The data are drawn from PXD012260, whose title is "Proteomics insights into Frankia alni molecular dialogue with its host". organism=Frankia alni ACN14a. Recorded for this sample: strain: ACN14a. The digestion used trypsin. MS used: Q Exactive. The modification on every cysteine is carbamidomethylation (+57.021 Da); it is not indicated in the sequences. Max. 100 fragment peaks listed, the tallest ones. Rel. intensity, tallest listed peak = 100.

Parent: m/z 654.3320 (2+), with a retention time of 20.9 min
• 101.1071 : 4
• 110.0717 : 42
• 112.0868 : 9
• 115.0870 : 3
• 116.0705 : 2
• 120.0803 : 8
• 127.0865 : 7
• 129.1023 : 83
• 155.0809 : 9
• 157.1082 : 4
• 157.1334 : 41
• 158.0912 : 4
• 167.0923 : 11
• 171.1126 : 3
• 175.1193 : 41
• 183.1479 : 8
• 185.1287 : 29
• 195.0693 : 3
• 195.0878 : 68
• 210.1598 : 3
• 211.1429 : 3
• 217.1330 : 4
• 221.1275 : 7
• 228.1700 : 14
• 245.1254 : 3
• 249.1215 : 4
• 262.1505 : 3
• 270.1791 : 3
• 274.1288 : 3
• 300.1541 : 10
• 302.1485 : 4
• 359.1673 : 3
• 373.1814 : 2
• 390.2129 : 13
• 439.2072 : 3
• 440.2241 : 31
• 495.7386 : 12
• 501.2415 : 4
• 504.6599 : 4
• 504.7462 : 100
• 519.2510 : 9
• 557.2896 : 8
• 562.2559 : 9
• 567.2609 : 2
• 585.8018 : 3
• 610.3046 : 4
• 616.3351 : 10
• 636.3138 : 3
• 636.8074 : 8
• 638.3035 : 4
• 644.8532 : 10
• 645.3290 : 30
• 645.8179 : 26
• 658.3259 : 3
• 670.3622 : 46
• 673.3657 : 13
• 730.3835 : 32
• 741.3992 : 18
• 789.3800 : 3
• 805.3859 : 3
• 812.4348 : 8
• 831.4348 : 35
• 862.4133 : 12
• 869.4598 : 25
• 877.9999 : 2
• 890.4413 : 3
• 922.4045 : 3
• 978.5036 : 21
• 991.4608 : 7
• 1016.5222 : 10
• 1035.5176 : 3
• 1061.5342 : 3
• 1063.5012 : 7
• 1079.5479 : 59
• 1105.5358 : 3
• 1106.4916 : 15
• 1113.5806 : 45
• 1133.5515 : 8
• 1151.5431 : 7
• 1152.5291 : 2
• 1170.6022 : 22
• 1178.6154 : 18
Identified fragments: y1 = 175.1193, y8 = 670.3622, y9 = 741.3992, y10 = 812.4348, y11 = 869.4598, y12 = 1016.5222, y13 = 1113.5806, y13²⁺ = 557.2896, y14 = 1170.6022, y14²⁺ = 585.8018, b2 = 195.0878, b4 = 439.2072, b6 = 567.2609, b7 = 638.3035, b14 = 1133.5515, y1-H2O = 157.1082, y1-NH3 = 158.0912, b3-H2O = 274.1288, a2 = 167.0923, a7 = 610.3046, precursor-H2O²⁺ = 645.3290, precursor-NH3²⁺ = 645.8179, int GPF = 302.1485, imm H = 110.0717, imm R-NH3 = 112.0868, imm F = 120.0803
Peptide call: HGPFGAAPAAAGGAR [confident]
Monoisotopic mass: 1306.6531 Da; Precursor error: -2.8 ppm; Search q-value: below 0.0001; Neutral mass: 1306.649 Da; Residues the ladder does not order: P8-A14